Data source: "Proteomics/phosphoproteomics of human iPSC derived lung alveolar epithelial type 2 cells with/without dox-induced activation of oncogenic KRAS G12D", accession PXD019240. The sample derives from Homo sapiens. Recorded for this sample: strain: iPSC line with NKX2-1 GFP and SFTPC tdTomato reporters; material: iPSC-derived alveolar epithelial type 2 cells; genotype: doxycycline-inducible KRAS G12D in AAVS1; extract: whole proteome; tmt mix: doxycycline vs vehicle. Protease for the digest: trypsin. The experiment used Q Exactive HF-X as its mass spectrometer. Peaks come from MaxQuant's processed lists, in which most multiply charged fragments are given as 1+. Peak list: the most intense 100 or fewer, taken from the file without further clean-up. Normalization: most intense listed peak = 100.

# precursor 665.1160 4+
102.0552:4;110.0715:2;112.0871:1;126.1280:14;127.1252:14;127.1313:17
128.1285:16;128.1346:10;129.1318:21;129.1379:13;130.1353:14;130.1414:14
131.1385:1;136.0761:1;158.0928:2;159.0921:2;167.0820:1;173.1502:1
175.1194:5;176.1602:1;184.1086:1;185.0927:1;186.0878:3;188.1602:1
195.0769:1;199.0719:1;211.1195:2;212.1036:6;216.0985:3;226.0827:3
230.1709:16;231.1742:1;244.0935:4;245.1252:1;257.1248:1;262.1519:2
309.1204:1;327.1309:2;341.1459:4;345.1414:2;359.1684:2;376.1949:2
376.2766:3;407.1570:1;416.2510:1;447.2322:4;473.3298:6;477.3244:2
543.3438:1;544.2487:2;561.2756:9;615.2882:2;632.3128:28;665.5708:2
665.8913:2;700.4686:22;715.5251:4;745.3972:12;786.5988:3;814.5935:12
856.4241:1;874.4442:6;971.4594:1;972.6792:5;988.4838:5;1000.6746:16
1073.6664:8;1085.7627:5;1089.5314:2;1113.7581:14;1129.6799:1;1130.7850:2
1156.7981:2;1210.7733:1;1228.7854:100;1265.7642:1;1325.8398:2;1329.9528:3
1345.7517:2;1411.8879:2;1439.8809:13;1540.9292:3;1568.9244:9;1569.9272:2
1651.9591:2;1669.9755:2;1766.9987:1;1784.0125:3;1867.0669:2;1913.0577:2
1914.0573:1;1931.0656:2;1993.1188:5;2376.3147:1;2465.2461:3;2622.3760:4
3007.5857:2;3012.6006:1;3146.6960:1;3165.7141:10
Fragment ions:
ion	m/z
y1+ +R	175.1194
y2+ +S	262.1519
y3+ +N	376.1949
y4+ +A	447.2322
y5+ +N	561.2756
y6+ +A	632.3128
y7+ +I	745.3972
y8+ +E	874.4442
y9+ +N	988.4838
y10+ +T	1089.5314
b2+ +K(tmt)K(tmt)	715.5251
b3+ +V	814.5935
b4+ +W	1000.6746
b5+ +L	1113.7581
b6+ +D	1228.7854
b7+ +P	1325.8398
b8+ +N	1439.8809
b9+ +E	1568.9244
b10+ +T	1669.9755
b11+ +N	1784.0125
b12+ +E	1913.0577
y1-NH3+	158.0928
y2-NH3+	245.1252
y3-NH3+	359.1684
y5-NH3+	544.2487
y6-NH3+	615.2882
y8-H2O+	856.4241
y9-NH3+	971.4594
b6-H2O+	1210.7733
b10-H2O+	1651.9591
b11-NH3+	1766.9987
a3+	786.5988
a4+	972.6792
a5+	1085.7627
a8+	1411.8879
a9+	1540.9292
internal-PN-CO	184.1086
internal-AN	186.0878
internal-PN	212.1036
internal-TN	216.0985
internal-NE-H2O	226.0827
internal-NE	244.0935
internal-ANA	257.1248
internal-DPN	327.1309
internal-PNE	341.1459
internal-NET	345.1414
E immonium	102.0552
R-NH3 immonium	112.0871
W immonium	159.0921
whole tag	230.1709
reporter	126.1280
reporter	127.1252
reporter	127.1313
reporter	128.1285
reporter	128.1346
reporter	129.1318
reporter	129.1379
reporter	130.1353
reporter	130.1414
reporter	131.1385
whole tag iso1	231.1742
b9+ iso1	1569.9272
b12+ iso1	1914.0573
Proposed sequence: K(tmt)K(tmt)VWLDPNETNEIANANSR
Match probability: 95%
Modifications: a TMT 6/10/11-plex tag on K1 and a TMT 6/10/11-plex tag on K2
Mass error: +0.4 ppm
Cleavages seen: 17 of 18
From protein: Large ribosomal subunit protein eL19 (RPL19, P84098)
Taxon: Homo sapiens